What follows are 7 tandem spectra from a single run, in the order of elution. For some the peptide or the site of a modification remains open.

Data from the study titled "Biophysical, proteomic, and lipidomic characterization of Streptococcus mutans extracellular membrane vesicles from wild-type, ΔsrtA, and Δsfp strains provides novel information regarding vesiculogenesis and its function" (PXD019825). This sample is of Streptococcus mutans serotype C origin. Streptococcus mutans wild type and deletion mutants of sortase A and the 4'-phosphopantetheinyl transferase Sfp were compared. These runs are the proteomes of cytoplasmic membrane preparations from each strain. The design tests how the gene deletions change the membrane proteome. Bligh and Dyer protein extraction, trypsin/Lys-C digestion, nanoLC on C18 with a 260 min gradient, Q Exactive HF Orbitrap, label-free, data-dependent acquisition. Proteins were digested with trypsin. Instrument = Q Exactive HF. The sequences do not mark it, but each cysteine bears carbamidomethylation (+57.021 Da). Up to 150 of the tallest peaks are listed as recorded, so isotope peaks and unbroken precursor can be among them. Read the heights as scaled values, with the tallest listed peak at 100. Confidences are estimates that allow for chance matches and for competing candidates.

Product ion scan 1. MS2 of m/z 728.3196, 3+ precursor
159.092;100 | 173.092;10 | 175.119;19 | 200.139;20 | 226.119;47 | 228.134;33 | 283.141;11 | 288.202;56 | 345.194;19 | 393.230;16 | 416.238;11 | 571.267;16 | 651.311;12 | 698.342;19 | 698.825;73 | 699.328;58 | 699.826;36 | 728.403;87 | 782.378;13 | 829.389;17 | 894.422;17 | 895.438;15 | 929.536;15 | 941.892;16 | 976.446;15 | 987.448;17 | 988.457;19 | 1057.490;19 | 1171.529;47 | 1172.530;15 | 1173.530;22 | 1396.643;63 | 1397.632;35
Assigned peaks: no assignments
Match: unidentified
Some peaks fit a peptide that may have been co-isolated: KGTGPGAEMTGWLNLPQNYDKEEFAR, charge 4, m/z 728.10; its peaks: y1 175.119, y5 651.311, b8 698.342, b9 829.389, y8 1057.490, b12 1173.530, y11 1396.643

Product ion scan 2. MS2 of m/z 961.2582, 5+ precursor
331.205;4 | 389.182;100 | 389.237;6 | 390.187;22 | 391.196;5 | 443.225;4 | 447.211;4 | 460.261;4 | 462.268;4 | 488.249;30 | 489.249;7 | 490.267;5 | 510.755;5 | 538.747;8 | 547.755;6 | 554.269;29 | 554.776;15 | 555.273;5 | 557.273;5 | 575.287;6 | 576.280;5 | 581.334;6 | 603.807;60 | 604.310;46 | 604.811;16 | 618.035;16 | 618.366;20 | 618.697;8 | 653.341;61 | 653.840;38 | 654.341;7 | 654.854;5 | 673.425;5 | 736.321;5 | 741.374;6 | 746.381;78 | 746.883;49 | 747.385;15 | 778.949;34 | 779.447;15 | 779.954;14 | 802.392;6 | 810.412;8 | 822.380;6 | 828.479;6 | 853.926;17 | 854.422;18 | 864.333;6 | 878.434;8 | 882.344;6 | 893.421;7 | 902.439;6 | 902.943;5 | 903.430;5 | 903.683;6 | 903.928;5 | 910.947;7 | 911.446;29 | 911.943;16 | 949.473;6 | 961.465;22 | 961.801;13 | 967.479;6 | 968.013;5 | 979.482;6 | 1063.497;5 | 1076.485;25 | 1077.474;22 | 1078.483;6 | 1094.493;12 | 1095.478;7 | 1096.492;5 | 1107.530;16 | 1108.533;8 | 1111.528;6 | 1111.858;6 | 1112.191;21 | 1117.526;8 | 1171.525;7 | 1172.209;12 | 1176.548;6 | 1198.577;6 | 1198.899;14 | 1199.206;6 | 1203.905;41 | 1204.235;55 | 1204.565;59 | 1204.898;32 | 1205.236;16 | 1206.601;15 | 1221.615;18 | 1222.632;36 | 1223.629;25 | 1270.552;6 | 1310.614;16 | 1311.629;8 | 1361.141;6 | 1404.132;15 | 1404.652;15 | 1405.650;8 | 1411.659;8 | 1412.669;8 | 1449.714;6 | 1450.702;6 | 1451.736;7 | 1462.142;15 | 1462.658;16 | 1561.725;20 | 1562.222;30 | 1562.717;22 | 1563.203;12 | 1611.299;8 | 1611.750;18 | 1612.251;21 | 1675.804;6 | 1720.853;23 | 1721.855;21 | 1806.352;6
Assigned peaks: no assignments
Match: no reliable match

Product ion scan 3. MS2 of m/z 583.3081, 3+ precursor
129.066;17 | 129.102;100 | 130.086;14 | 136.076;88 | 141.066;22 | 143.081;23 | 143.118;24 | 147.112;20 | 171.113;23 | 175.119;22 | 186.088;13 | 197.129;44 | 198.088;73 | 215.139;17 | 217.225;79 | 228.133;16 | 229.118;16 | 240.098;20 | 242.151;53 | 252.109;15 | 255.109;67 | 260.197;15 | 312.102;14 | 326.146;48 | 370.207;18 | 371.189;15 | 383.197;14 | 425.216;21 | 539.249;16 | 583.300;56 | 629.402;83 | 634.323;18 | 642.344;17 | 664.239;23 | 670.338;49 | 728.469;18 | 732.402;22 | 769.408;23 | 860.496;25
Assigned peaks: no assignments
Match: unidentified

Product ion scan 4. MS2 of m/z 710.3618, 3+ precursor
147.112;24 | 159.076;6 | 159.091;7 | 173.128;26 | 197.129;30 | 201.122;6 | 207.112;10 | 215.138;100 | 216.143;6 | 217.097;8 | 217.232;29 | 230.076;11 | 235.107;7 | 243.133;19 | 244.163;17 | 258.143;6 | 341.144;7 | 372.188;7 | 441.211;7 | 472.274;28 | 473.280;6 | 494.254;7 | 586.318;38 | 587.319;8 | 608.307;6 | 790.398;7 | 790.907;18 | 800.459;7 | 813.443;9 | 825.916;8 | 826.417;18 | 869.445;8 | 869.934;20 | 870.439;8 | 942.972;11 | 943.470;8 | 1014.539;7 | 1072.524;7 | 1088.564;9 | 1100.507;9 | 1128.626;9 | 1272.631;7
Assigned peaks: no assignments
Match: not identified

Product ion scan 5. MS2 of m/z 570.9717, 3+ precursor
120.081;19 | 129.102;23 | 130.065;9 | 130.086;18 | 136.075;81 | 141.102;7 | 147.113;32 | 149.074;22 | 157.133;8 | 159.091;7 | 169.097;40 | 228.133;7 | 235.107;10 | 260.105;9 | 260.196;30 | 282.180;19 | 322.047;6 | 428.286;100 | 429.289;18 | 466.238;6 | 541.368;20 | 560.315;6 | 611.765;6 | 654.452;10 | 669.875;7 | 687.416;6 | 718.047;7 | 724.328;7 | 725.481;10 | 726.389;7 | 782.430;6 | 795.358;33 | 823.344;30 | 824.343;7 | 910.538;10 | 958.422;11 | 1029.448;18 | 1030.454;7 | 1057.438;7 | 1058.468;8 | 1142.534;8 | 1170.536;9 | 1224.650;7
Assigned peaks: no assignments
Match: unidentified

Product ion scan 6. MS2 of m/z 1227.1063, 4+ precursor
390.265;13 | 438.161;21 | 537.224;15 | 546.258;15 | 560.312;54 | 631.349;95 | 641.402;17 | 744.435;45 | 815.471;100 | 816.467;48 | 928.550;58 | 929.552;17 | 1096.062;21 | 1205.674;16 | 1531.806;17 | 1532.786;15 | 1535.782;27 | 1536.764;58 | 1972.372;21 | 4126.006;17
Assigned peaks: no assignments
Match: unassigned

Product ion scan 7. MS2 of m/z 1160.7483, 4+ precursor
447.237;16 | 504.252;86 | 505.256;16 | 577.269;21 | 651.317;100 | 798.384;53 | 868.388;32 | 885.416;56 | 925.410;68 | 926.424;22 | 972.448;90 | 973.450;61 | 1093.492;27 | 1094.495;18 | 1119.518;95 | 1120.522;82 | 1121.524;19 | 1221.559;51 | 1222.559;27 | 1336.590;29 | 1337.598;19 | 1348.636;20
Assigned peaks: no assignments
Match: no peptide assigned